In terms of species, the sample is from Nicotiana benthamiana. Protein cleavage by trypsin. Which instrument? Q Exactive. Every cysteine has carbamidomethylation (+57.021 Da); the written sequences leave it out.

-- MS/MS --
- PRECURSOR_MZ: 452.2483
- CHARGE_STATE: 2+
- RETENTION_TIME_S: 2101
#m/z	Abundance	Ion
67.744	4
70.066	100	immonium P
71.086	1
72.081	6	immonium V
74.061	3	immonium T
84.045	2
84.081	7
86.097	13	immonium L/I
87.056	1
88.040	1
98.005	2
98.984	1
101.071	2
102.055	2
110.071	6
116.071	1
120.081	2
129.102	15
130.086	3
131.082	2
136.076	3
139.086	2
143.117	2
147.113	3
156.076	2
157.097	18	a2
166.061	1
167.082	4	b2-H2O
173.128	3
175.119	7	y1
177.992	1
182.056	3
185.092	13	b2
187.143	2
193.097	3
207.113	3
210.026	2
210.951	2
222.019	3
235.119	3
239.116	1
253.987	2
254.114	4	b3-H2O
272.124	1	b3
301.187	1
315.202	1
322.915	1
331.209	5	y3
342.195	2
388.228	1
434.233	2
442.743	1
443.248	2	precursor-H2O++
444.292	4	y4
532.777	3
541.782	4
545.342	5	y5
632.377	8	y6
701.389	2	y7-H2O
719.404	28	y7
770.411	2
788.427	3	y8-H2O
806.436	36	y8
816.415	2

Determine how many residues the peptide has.
9 residues.

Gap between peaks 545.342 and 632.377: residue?
Difference 87.035, in line with serine (S) (residue mass 87.032).

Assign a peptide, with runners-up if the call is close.
PSSSTIGVR
Match probability: 0.99
Alternative assignments: n/a

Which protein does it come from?
LOW QUALITY PROTEIN: uncharacterized protein LOC104224837 (LOC104224837, A0A1U7W891, Nicotiana sylvestris), residues 30 to 38 (not unique: other genes encoding it, 1).

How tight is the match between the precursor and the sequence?
Expected m/z 452.2483; deviation -0.1 ppm.

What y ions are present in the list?
y1, y3, y4, y5, y6, y7 and y8.